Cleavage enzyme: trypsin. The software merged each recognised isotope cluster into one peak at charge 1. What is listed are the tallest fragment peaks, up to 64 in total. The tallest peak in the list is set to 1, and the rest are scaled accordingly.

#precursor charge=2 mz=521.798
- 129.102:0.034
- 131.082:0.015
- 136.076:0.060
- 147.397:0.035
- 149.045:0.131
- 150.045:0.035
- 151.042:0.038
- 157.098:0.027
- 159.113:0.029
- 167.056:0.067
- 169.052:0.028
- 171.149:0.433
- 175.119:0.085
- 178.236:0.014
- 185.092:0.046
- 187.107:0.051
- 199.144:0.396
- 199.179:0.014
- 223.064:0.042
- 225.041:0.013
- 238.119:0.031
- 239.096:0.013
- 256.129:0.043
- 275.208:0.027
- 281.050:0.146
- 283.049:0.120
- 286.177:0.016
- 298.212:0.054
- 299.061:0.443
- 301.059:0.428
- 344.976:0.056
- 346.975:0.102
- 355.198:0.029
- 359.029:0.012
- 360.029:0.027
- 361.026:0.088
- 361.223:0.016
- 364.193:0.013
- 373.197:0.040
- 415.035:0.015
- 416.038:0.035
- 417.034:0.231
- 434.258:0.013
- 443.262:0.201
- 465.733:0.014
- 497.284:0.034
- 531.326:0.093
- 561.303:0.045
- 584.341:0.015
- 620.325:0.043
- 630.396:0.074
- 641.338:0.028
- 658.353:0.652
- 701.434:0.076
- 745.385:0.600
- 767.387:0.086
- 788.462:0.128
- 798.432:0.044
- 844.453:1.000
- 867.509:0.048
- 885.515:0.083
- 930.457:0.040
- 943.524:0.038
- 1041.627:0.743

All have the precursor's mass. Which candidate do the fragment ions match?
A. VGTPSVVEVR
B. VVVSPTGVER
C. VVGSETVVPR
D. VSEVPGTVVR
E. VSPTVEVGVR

VVVSPTGVER (B). Matched b and y ions: 4 for A, 9 for B, 5 for C, 4 for D and 3 for E.

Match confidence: 99%
Matched peaks: [(175.119, "y1 +R"), (561.303, "y5"), (658.353, "y6 +P"), (745.385, "y7 +S"), (373.197, "y7++"), (844.453, "y8 +V"), (943.524, "y9 +V"), (199.144, "b2 +VV"), (298.212, "b3 +V"), (364.193, "y7-H2O++"), (171.149, "a2"), (129.102, "internal-GV-CO"), (157.098, "internal-GV"), (159.113, "internal-VS-CO"), (185.092, "internal-SP"), (187.107, "internal-VS"), (238.119, "internal-PTG-H2O"), (256.129, "internal-PTG"), (286.177, "internal-VVS"), (355.198, "internal-PTGV")]